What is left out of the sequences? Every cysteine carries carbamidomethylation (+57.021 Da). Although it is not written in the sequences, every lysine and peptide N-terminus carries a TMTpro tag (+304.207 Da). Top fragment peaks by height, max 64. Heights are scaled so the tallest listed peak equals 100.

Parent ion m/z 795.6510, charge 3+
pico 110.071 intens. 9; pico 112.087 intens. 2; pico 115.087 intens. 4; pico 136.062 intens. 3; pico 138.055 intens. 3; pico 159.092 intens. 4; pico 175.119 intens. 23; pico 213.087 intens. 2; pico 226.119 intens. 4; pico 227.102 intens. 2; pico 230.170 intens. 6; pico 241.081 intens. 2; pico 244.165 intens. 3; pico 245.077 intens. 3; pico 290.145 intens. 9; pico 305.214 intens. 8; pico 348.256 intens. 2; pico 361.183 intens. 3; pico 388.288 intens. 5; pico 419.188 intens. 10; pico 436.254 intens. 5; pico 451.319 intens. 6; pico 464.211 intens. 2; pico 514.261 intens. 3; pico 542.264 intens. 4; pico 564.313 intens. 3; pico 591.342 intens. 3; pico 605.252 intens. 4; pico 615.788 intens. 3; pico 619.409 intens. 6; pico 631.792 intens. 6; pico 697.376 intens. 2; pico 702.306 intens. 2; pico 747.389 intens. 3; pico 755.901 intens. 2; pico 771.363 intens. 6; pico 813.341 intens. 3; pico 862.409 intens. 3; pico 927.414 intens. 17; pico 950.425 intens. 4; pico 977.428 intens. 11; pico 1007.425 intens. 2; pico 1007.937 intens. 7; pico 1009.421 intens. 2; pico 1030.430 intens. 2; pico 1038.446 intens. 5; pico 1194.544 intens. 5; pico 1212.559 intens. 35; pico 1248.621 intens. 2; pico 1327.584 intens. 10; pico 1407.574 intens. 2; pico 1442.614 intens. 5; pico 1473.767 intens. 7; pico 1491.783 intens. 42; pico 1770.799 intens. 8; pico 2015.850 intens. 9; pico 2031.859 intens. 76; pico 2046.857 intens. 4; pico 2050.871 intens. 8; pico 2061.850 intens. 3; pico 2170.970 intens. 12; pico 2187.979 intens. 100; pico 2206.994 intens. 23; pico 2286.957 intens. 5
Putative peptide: MQNS[Phospho]DDERPQVS[Phospho]DEDR (near certain, 99%)
Formula: C81[13C]7H144N26[15N]2O43P2S | Monoisotopic mass: 2383.9314 Da | Precursor error: -0.1 ppm | Backbone bonds with an ion: 5 of 15 | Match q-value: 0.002 | From protein: RNA polymerase-associated protein LEO1 (Leo1, Q641X2) | Precursor neutral mass: 2383.931 Da | Stretches of unproven order: N3-D13
Peak identities:
pico 110.071 intens. 9 ?; pico 112.087 intens. 2 immonium R-NH3; pico 115.087 intens. 4 ?; pico 136.062 intens. 3 ?; pico 138.055 intens. 3 ?; pico 159.092 intens. 4 ?; pico 175.119 intens. 23 y1; pico 213.087 intens. 2 ?; pico 226.119 intens. 4 ?; pico 227.102 intens. 2 ?; pico 230.170 intens. 6 ?; pico 241.081 intens. 2 ?; pico 244.165 intens. 3 ?; pico 245.077 intens. 3 ?; pico 290.145 intens. 9 y2; pico 305.214 intens. 8 tag ion; pico 348.256 intens. 2 ?; pico 361.183 intens. 3 ?; pico 388.288 intens. 5 ?; pico 419.188 intens. 10 y3; pico 436.254 intens. 5 b1; pico 451.319 intens. 6 ?; pico 464.211 intens. 2 y8-H3PO4++; pico 514.261 intens. 3 ?; pico 542.264 intens. 4 y9-H3PO4++; pico 564.313 intens. 3 b2; pico 591.342 intens. 3 ?; pico 605.252 intens. 4 ?; pico 615.788 intens. 3 ?; pico 619.409 intens. 6 ?; pico 631.792 intens. 6 b8-H3PO4++; pico 697.376 intens. 2 ?; pico 702.306 intens. 2 y6-H3PO4; pico 747.389 intens. 3 ?; pico 755.901 intens. 2 ?; pico 771.363 intens. 6 ?; pico 813.341 intens. 3 ?; pico 862.409 intens. 3 b5-H3PO4; pico 927.414 intens. 17 y8-H3PO4; pico 950.425 intens. 4 ?; pico 977.428 intens. 11 b6-H3PO4; pico 1007.425 intens. 2 ?; pico 1007.937 intens. 7 ?; pico 1009.421 intens. 2 ?; pico 1030.430 intens. 2 ?; pico 1038.446 intens. 5 ?; pico 1194.544 intens. 5 ?; pico 1212.559 intens. 35 y10-H3PO4; pico 1248.621 intens. 2 ?; pico 1327.584 intens. 10 y11-H3PO4; pico 1407.574 intens. 2 ?; pico 1442.614 intens. 5 y12-H3PO4; pico 1473.767 intens. 7 ?; pico 1491.783 intens. 42 ?; pico 1770.799 intens. 8 ?; pico 2015.850 intens. 9 ?; pico 2031.859 intens. 76 ?; pico 2046.857 intens. 4 ?; pico 2050.871 intens. 8 ?; pico 2061.850 intens. 3 ?; pico 2170.970 intens. 12 ?; pico 2187.979 intens. 100 ?; pico 2206.994 intens. 23 ?; pico 2286.957 intens. 5 ?

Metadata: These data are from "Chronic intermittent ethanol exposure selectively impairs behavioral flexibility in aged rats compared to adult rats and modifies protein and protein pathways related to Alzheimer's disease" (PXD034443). The sample analysed here came from Rattus norvegicus. Sample conditions: material: hippocampus; time: young adult (8 weeks old at start); extract: phosphopeptide enrichment; tmt mix: ethanol gavage and water gavage rats; fraction: 3. The proteins underwent trypsin digestion. Data acquired on Q Exactive HF.